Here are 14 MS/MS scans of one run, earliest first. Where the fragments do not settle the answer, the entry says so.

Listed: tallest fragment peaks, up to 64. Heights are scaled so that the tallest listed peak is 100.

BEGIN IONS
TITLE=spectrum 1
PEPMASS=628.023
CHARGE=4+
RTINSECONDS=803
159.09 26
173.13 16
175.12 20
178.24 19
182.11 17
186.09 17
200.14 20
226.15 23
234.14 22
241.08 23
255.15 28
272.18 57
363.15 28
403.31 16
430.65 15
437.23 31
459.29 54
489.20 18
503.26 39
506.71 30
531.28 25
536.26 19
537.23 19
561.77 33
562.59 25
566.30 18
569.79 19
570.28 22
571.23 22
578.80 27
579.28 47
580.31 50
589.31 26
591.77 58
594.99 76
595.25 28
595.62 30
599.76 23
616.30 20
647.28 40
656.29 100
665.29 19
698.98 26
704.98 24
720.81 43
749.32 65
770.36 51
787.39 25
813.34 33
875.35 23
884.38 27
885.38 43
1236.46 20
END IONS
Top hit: WLHSGRGDDASEEGQNGSS(+79.97)PKSK
Confidence: 0.75
Alternatives: WLHSGRGDDASEEGQNGS(+79.97)SPKSK (confidence 0.15)
The fragments leave the site open.
Interpreted peaks under the best match:
y2 234.14
y4 459.29
y8 884.38
y11²⁺ 599.76
b3 437.23
b11²⁺ 591.77
b12²⁺ 656.29
b13²⁺ 720.81
b14²⁺ 749.32
b15²⁺ 813.34
b12-H2O²⁺ 647.28
a2 272.18
immonium W 159.09

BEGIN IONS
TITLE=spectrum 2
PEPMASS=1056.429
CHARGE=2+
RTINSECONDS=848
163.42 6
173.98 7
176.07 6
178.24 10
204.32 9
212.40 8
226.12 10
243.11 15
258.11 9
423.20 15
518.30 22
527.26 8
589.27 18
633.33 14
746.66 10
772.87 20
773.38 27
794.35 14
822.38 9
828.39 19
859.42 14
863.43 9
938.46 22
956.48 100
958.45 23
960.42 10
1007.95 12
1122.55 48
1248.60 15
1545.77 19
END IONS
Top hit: GGQEPAGAGS(+79.97)PS(+79.97)PPEDRNTK
Confidence: 0.90
Interpreted peaks:
y4 518.30
y5 633.33
y7 859.42
y8 956.48
b3 243.11
y8-H2O 938.46
y10-H3PO4 1122.55
b10-H3PO4 794.35
internal-PAG 226.12
internal-QE 258.11

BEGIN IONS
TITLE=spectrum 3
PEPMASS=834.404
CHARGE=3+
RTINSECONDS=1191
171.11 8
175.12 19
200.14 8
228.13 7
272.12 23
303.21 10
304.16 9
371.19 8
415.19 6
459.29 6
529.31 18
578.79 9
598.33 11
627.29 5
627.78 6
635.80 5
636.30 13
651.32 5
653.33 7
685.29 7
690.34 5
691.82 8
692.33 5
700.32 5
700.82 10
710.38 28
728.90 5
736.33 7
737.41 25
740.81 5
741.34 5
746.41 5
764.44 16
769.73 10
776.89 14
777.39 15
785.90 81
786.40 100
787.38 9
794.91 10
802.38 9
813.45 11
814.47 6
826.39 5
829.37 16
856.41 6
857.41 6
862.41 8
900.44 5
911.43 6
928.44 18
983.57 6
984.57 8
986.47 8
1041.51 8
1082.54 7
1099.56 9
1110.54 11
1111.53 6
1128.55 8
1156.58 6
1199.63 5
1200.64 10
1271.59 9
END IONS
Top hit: SISVPAPPTLPMADT(+79.97)Y(+79.97)AVVQKR
Confidence: 0.15
Alternatives: S(+79.97)ISVPAPPT(+79.97)LPMADTYAVVQKR (confidence 0.15); S(+79.97)IS(+79.97)VPAPPTLPMADTYAVVQKR (confidence 0.10); S(+79.97)ISVPAPPTLPMADTY(+79.97)AVVQKR (confidence 0.05)
The fragments leave the site open.
Interpreted peaks under the best match:
y1 175.12
y2 303.21
y13-H3PO4²⁺ 777.39

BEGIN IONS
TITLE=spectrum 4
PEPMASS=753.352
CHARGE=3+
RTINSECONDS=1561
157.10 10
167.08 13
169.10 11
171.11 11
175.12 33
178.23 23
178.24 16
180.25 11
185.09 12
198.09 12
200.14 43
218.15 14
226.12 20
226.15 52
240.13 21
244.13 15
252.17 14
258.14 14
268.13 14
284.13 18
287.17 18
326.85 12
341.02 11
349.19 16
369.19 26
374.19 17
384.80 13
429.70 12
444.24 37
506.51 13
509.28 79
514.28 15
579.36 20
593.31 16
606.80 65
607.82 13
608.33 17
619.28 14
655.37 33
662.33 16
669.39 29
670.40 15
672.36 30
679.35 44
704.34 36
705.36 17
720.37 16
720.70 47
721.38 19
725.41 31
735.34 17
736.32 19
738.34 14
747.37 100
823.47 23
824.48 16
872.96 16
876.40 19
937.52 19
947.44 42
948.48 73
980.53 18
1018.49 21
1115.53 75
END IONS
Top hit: RPDAPAASLS(+79.97)PPAAEPGHSGHR
Confidence: 0.60
Alternatives: RPDAPAAS(+79.97)LSPPAAEPGHSGHR (confidence 0.30)
The fragments leave the site open.
Interpreted peaks under the best match:
y1 175.12
y7 747.37
y7²⁺ 374.19
y8 876.40
y9 947.44
y10 1018.49
y11 1115.53
y12²⁺ 606.80
b3 369.19
b6 608.33
b7 679.35
y8-H2O²⁺ 429.70
y14-NH3²⁺ 738.34
b7-NH3 662.33
b10-H3PO4 948.48
parent-H3PO4³⁺ 720.70
internal-APA 240.13
internal-PDA 284.13

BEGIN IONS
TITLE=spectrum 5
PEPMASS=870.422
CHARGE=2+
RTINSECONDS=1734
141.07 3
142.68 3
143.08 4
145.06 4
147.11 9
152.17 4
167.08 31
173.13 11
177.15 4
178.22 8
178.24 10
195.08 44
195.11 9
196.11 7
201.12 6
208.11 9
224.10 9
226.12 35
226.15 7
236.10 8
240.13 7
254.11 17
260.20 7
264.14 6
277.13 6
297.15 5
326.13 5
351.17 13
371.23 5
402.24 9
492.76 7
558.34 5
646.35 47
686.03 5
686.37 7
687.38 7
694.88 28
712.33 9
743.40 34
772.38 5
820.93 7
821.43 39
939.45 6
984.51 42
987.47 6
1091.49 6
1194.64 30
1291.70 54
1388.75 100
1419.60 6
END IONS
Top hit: SS(+79.97)PPPPLPAEERPGTK
Confidence: 0.80
Alternatives: S(+79.97)SPPPPLPAEERPGTK (confidence 0.20)
The fragments leave the site open.
Interpreted peaks under the best match:
y1 147.11
y4 402.24
y5 558.34
y6 687.38
y9 984.51
y9²⁺ 492.76
y11 1194.64
y12 1291.70
y12²⁺ 646.35
y13 1388.75
y13²⁺ 694.88
y14²⁺ 743.40
y13-NH3²⁺ 686.37
b3-H3PO4 254.11
b4-H3PO4 351.17
parent-H3PO4²⁺ 821.43
internal-PP 195.11

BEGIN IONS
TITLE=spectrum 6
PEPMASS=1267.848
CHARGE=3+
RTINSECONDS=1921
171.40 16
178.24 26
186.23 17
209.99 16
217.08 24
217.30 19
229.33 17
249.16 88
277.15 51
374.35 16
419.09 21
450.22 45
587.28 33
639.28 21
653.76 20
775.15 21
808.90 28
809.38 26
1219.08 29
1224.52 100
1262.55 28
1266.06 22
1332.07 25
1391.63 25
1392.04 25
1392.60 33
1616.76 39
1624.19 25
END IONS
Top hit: IYYSEETSS(+79.97)DQGNEDEEEPKEASSSTELHSSEK
Confidence: 0.15
Alternatives: IYYSEETS(+79.97)SDQGNEDEEEPKEASSSTELHSSEK (confidence 0.15); IYYS(+79.97)EETSSDQGNEDEEEPKEASSSTELHSSEK (confidence 0.15); IYYSEET(+79.97)SSDQGNEDEEEPKEASSSTELHSSEK (confidence 0.10)
The fragments leave the site open.
Interpreted peaks under the best match:
y4 450.22
y5 587.28
y13 1391.63
y15 1616.76
y15²⁺ 808.90
b2 277.15
a2 249.16

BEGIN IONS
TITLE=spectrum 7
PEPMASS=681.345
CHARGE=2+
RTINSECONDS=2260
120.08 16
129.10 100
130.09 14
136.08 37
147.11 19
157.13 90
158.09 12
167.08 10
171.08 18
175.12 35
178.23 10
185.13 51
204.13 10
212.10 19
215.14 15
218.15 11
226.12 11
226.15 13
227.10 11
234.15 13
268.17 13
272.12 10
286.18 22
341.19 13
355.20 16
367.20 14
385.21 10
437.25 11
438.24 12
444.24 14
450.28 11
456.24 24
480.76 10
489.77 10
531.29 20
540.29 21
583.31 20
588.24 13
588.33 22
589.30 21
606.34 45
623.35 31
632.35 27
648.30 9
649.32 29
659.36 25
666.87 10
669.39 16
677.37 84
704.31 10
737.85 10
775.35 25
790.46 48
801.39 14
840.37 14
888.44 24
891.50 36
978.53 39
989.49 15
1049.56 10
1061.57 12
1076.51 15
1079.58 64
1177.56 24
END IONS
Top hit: AITSTLASS(+79.97)FKR
Confidence: 0.75
Alternatives: AITSTLAS(+79.97)SFKR (confidence 0.25)
The fragments leave the site open.
Interpreted peaks under the best match:
y1 175.12
y3 450.28
y5 704.31
y6 775.35
y7 888.44
y8 989.49
y9 1076.51
y10 1177.56
b2 185.13
b3 286.18
y1-NH3 158.09
y5-H3PO4 606.34
y6-H3PO4 677.37
y7-H3PO4 790.46
y8-H3PO4 891.50
y9-H3PO4 978.53
y9-H3PO4²⁺ 489.77
y10-H3PO4 1079.58
y10-H3PO4²⁺ 540.29
b3-H2O 268.17
b4-H2O 355.20
b5-H2O 456.24
a2 157.13
parent-H3PO4²⁺ 632.35
internal-IT 215.14
immonium F 120.08

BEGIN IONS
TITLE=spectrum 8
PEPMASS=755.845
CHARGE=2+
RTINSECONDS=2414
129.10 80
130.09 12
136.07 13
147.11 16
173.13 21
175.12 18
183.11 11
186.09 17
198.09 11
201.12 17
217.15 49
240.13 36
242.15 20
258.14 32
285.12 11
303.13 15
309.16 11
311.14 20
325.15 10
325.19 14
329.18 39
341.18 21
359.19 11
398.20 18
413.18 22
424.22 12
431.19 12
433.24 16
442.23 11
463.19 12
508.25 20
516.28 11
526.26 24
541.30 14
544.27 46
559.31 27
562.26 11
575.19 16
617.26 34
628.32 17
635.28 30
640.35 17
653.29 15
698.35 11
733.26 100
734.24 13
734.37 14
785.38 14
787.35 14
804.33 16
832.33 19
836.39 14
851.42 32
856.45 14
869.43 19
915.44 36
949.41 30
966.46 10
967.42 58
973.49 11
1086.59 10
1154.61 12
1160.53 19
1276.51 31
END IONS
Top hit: AGISSQPGSS(+79.97)PSGTVV
Confidence: 0.85
Interpreted peaks:
y2 217.15
y6 559.31
y10 967.42
b3 242.15
b4 329.18
b6 544.27
b8 698.35
b9 785.38
y6-H2O 541.30
y7-H3PO4 628.32
y10-H3PO4 869.43
y10-H2O 949.41
b5-H2O 398.20
b6-H2O 526.26
b14-H2O 1276.51
a6 516.28
internal-GIS-H2O 240.13
internal-GIS 258.14
internal-SSQ-H2O 285.12
internal-SSQ 303.13
internal-PSGTV 442.23

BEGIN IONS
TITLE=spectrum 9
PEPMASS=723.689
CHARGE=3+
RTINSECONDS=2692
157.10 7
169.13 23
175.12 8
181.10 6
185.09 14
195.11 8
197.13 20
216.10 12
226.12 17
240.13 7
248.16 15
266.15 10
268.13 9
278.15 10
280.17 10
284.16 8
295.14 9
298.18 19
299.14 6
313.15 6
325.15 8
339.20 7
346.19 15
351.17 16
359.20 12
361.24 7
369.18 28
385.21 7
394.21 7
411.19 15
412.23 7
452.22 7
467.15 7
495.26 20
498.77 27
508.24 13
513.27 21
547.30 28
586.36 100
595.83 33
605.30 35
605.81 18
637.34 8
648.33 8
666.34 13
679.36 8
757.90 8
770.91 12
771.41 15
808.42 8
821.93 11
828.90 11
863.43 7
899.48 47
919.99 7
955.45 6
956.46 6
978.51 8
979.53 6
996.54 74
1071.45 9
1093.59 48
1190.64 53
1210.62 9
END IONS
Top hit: GASPVTPSTT(+79.97)PPPPTDPQLTK
Confidence: 0.70
Alternatives: GASPVTPS(+79.97)TTPPPPTDPQLTK (confidence 0.20); GASPVTPST(+79.97)TPPPPTDPQLTK (confidence 0.05)
The fragments leave the site open.
Interpreted peaks under the best match:
y2 248.16
y3 361.24
y5 586.36
y8 899.48
y9 996.54
y9²⁺ 498.77
y10 1093.59
y10²⁺ 547.30
y11 1190.64
y11²⁺ 595.83
y15²⁺ 828.90
b3 216.10
b4 313.15
b6 513.27
y12-H3PO4²⁺ 637.34
b4-H2O 295.14
b5-H2O 394.21
b6-H2O 495.26
internal-SP-CO 157.10
internal-PV-CO 169.13
internal-SP 185.09
internal-PP 195.11
internal-PV 197.13
internal-PQ 226.12
internal-SPV-H2O 266.15
internal-PVT-H2O 280.17
internal-SPV 284.16
internal-PVT 298.18
internal-PQL 339.20
internal-SPVT 385.21
internal-PPTD 411.19
internal-PSTT(+79.97) 467.15
internal-PPPTD 508.24
internal-PPPPTD 605.30

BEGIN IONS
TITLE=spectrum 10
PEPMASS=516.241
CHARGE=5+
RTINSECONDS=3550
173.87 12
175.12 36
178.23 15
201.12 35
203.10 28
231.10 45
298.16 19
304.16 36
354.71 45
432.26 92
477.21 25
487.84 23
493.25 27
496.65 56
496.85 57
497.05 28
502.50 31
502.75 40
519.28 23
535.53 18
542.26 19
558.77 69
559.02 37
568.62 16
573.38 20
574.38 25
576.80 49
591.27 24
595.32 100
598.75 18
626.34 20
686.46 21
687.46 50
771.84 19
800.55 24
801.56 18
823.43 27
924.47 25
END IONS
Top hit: TKENS(+79.97)PHWEHVDLTDIYKER
Confidence: 0.50
Alternatives: T(+79.97)KENSPHWEHVDLTDIYKER (confidence 0.45)
The fragments leave the site open.
Interpreted peaks under the best match:
y1 175.12
y2 304.16
y3 432.26
y4 595.32
y4²⁺ 298.16
y5²⁺ 354.71
y6 823.43
y7 924.47
y8²⁺ 519.28
y9²⁺ 576.80
y10²⁺ 626.34
y13³⁺ 568.62
b5-H3PO4 542.26
parent-H3PO4⁵⁺ 496.65
parent-H3PO4⁵⁺ M+1 496.85
parent-H3PO4⁵⁺ M+2 497.05

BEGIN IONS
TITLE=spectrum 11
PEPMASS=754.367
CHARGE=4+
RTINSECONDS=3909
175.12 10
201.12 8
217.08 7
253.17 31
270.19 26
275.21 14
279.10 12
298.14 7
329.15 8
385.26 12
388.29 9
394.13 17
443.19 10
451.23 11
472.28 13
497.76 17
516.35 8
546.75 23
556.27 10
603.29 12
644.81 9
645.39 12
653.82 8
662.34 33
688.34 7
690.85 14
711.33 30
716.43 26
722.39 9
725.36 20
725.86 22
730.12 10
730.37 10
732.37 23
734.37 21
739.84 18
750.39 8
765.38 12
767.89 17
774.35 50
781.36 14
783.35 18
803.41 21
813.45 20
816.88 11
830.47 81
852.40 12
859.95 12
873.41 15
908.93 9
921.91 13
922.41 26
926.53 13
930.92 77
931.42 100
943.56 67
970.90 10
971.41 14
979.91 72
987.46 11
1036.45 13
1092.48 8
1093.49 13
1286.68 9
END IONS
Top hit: LRPS(+79.97)RSAEDLTDGSYDDILNAEQLKK
Confidence: 0.50
Alternatives: LRPSRS(+79.97)AEDLTDGSYDDILNAEQLKK (confidence 0.45)
The fragments leave the site open.
Interpreted peaks under the best match:
y2 275.21
y3 388.29
y4 516.35
y5 645.39
y6 716.43
y7 830.47
y8 943.56
y8²⁺ 472.28
y11 1286.68
b2 270.19
b9 1092.48
b9²⁺ 546.75
b10²⁺ 603.29
b12²⁺ 711.33
b13²⁺ 739.84
b14²⁺ 783.35
b16²⁺ 922.41
b17²⁺ 979.91
b18²⁺ 1036.45
y7-NH3 813.45
y8-NH3 926.53
b2-NH3 253.17
b3-H2O²⁺ 175.12
b9-H3PO4²⁺ 497.76
b11-H2O²⁺ 644.81
b12-H3PO4²⁺ 662.34
b13-H3PO4²⁺ 690.85
b14-H3PO4²⁺ 734.37
b14-H2O²⁺ 774.35
b16-H3PO4²⁺ 873.41
b17-H3PO4²⁺ 930.92
b17-H2O²⁺ 970.90
b17-NH3²⁺ 971.41
b18-H3PO4²⁺ 987.46
internal-TD 217.08
internal-YD 279.10
internal-AEQ 329.15
internal-YDD 394.13
internal-NAEQ 443.19
b17-H3PO4²⁺ M+1 931.42

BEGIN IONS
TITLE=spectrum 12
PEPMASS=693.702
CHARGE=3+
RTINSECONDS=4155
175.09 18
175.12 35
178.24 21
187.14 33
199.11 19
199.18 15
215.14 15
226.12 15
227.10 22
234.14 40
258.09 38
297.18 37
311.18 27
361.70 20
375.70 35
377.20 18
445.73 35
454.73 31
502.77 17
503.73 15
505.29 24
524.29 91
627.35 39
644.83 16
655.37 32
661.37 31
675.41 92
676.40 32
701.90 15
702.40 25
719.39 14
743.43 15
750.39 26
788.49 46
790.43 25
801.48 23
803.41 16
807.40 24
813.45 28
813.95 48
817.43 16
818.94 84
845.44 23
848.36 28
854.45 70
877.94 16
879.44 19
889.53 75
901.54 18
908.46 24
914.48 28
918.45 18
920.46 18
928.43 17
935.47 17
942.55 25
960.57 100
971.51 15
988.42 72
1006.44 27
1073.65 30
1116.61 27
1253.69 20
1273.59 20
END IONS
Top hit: RNLAS(+79.97)PEGTLATLGLKTEK
Confidence: 0.99
Interpreted peaks:
y3 377.20
y4 505.29
y6 675.41
y7 788.49
y8 889.53
y9 960.57
y10 1073.65
b7 848.36
b9 1006.44
b9²⁺ 503.73
y9-H2O 942.55
b5-H3PO4 524.29
b6-H3PO4²⁺ 311.18
b7-H3PO4 750.39
b7-H3PO4²⁺ 375.70
b8-H3PO4 807.40
b9-H3PO4 908.46
b9-H2O 988.42
b9-H3PO4²⁺ 454.73
b12-H2O 1273.59
internal-TL-CO 187.14
internal-PE-CO 199.11
internal-TL 215.14
internal-PE 227.10

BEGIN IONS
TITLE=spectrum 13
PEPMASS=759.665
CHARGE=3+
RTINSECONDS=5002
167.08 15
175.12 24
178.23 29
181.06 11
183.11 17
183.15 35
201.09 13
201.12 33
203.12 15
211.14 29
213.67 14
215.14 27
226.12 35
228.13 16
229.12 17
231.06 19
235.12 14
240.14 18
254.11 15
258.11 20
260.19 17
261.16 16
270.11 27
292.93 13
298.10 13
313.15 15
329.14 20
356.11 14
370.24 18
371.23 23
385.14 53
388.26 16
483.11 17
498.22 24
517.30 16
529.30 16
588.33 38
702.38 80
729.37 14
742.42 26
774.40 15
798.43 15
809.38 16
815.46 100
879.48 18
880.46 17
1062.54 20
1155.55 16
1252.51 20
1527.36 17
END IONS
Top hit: S(+79.97)AEDLTDGSYDDILNAEQLK
Confidence: 0.90
Interpreted peaks:
y2 260.19
y3 388.26
y4 517.30
y5 588.33
y6 702.38
y7 815.46
b4 483.11
y3-H2O 370.24
y3-NH3 371.23
y7-NH3 798.43
b3-H3PO4 270.11
b4-H3PO4 385.14
b5-H3PO4 498.22
internal-AEQ 329.14

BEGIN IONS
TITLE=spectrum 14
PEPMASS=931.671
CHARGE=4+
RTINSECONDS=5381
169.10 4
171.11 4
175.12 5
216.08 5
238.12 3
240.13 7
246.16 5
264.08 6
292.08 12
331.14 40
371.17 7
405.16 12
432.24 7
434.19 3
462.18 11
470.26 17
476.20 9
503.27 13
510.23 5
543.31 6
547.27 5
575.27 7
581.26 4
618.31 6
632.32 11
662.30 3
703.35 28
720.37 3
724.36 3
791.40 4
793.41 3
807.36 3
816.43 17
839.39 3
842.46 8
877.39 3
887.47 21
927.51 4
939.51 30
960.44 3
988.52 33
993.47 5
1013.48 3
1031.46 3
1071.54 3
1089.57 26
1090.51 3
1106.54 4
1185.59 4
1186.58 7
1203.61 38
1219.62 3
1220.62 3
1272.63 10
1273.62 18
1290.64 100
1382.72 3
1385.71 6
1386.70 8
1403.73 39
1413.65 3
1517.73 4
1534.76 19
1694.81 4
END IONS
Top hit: GHDLSPLASDILTNTSGSMDEGDDY(+79.97)LPPTTPAVEK
Confidence: 0.70
Alternatives: GHDLSPLASDILTNTS(+79.97)GSMDEGDDYLPPTTPAVEK (confidence 0.05); GHDLSPLASDILTNTSGS(+79.97)MDEGDDYLPPTTPAVEK (confidence 0.05)
The fragments leave the site open.
Interpreted peaks under the best match:
y5 543.31
y8 842.46
y9 939.51
y9²⁺ 470.26
b5 510.23
b7 720.37
b8 791.40
b10 993.47
b11 1106.54
b12 1219.62
b12 M+1 1220.62

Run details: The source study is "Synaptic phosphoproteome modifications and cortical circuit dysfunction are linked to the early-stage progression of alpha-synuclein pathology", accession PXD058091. This one is from Mus musculus. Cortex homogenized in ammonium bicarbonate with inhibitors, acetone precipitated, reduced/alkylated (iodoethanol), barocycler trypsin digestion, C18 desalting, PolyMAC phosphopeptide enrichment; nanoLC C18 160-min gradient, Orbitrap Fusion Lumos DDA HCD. Sample details: strain: C57; material: sensorimotor cortex homogenate; treatment: alpha-synuclein preformed fibrils; time: 3 months post-injection; extract: phosphopeptide enrichment (PolyMAC). Protease used: trypsin. Mass spectrometer Orbitrap Fusion Lumos, fragmentation HCD.